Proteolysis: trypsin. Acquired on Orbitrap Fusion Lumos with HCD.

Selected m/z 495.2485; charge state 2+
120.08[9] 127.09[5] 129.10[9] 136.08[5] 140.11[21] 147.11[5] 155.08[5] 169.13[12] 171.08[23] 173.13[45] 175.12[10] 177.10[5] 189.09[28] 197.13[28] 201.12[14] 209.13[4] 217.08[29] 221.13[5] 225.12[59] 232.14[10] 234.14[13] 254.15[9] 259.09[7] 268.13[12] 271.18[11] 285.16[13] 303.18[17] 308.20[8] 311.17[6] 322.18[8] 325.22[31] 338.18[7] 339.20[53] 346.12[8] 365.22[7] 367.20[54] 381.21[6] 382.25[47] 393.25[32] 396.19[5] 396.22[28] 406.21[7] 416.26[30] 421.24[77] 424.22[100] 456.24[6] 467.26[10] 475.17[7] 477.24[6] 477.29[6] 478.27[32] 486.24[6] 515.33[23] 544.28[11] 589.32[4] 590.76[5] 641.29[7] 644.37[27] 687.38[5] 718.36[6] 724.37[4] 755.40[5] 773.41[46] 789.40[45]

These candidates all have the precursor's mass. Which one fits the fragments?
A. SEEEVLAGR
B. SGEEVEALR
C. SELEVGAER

Result: A, SEEEVLAGR.

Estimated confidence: very high
Fragment assignments: 175.12 is y1; 189.09 is a2; 217.08 is b2; 232.14 is y2; 303.18 is y3; 346.12 is b3; 416.26 is y4; 475.17 is b4; 486.24 is parent-H2O++; 515.33 is y5; 644.37 is y6; 755.40 is y7-H2O; 773.41 is y7